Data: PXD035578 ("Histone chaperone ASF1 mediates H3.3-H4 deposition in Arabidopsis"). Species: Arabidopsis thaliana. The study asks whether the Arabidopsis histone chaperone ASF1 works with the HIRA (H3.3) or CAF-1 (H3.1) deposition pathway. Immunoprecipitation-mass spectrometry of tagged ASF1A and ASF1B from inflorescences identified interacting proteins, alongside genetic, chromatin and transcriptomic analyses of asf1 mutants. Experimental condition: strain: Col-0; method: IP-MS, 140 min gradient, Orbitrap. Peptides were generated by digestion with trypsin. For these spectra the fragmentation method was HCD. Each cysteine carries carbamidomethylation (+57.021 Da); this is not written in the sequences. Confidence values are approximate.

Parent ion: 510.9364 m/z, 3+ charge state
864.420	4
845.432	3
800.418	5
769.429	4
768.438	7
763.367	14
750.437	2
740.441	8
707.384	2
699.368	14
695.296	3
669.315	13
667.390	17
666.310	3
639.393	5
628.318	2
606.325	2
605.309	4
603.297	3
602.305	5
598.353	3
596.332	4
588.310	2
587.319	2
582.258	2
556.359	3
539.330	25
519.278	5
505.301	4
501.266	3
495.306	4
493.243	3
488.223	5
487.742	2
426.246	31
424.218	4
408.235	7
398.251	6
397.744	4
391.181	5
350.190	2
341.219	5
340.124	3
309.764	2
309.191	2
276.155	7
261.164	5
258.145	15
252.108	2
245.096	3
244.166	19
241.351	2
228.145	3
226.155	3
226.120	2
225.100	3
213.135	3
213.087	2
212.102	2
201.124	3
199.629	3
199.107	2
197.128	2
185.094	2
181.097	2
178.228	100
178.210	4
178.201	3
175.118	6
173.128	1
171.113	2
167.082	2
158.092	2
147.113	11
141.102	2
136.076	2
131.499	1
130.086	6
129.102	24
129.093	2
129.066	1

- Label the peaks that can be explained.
  426.246,b4+
539.330,b5+
129.102,y1-H2O+
667.390,b6+
258.145,y2-H2O+
699.368,y6-CH4SO+
763.367,y6+
147.113,y1+
740.441,a7+
276.155,y2+
768.438,b7+
408.235,b4-H2O+
130.086,y1-NH3+
398.251,a4+
639.393,a6+
800.418,y7-CH4SO+
519.278,y4+
488.223,y8-NH3++
261.164,b5-H2O++
391.181,y3+
864.420,y7+
228.145,b2+
501.266,y4-H2O+
666.310,y5+

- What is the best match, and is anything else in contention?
  RAPTLQTPM[Oxidation]KDEK
Estimated probability: 0.99

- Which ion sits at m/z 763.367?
  The peak at m/z 763.367 is y6+: the last 6 residues (PMKDEK), charge 1+.

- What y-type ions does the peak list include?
  y1, y2, y3, y4, y5, y6 and y7.

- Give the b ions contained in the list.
  b2, b4, b5, b6 and b7.

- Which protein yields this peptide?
  PWWP domain-containing protein 1 (PDP1, F4K4D6), residues 460 to 472 (shared; other genes: 4).